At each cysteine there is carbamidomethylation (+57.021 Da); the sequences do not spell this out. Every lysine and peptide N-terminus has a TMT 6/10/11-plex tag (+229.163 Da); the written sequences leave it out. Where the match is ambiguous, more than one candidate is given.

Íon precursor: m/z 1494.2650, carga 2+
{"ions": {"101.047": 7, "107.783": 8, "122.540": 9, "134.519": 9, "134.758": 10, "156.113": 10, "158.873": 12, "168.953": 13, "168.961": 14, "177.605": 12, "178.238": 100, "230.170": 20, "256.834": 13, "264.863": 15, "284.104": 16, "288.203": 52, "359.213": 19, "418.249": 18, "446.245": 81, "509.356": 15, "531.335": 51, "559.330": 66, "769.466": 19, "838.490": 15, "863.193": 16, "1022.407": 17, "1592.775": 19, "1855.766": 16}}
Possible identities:
- ESIPLTFSEDCLYLNIYTPVDLR (60%)
- something else (40%)
Neutral mass: 2986.515 Da
Marked peaks: 288.203 [y2] | 359.213 [b1] | 446.245 [b2] | 559.330 [b3] | 769.466 [b5] | 418.249 [a2] | 531.335 [a3] | 230.170 [tag ion]

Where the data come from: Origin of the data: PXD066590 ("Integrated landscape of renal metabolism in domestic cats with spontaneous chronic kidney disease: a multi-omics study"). organism=Felis catus. Recorded for this sample: material: kidney medulla. Protein digestion was performed with trypsin. Recorded on Orbitrap Fusion Lumos.